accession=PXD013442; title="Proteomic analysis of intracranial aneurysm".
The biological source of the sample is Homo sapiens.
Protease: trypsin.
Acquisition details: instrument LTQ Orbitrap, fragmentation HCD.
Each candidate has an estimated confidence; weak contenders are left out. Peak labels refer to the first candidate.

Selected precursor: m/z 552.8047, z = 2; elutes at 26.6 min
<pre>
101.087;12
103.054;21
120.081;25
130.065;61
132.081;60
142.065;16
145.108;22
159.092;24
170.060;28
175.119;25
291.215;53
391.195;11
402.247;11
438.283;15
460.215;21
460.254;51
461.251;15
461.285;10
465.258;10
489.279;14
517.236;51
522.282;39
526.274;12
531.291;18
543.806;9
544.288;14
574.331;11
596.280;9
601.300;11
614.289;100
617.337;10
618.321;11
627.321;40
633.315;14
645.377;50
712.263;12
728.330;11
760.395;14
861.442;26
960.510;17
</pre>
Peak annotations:
175.12	y1
461.25	y4
574.33	y5
760.40	y7
861.44	y8
460.25	b3
531.29	b4
543.81	parent-H2O++
145.11	whole tag
Candidate sequences:
  (+144.10)-VTDALNATR: almost certain
Modified residues: an iTRAQ 4-plex tag on the N-terminus | Intensity explained: 19% | Cleavages seen: 6 of 8 | Protein match: 60 kDa heat shock protein, mitochondrial (HSPD1, P10809) | Stretches of unproven order: N6-T8